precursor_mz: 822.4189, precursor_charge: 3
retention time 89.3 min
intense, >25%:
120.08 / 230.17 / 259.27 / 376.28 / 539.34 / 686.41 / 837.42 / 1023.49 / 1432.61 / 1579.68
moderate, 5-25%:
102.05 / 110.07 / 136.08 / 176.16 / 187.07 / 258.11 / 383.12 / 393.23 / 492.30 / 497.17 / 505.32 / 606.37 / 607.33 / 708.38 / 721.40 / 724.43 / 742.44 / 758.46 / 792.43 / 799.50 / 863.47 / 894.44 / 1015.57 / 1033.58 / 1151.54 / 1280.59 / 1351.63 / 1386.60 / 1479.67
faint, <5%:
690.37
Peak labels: 376.28 -> y1; 539.34 -> y2; 686.41 -> y3; 799.50 -> y4; 1015.57 -> y6; 393.23 -> b1; 492.30 -> b2; 607.33 -> b3; 708.38 -> b4; 837.42 -> b5; 894.44 -> b6; 1023.49 -> b7; 1151.54 -> b8; 1280.59 -> b9; 1351.63 -> b10; 690.37 -> b4-H2O; 187.07 -> internal EG; 258.11 -> internal EQ; 102.05 -> Imm-E; 120.08 -> Imm-F; 136.08 -> Imm-Y; 230.17 -> intact tag
Putative peptide: [TMT6plex]-YVN[Deamidated]TEGEQEAVDTLFYK[TMT6plex]
How sure: secure, 99%
Other candidates: n/a
PTMs: a TMT 6/10/11-plex tag on the N-terminus, deamidation on N3 and a TMT 6/10/11-plex tag on K17
Intensity explained: 52%
Bond coverage: 15 of 16
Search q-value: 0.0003
From protein: 3-isopropylmalate dehydrogenase (leuB, P05645)
Protein positions: 149-165
Species: Bacillus subtilis
Measured neutral mass: 2464.235 Da
Order not fixed by the main ion series: D12-T13

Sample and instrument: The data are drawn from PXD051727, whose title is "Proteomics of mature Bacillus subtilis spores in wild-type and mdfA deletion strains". Taxonomy: Bacillus subtilis PY79. Digest: trypsin. What were the spectra measured on? Orbitrap Fusion.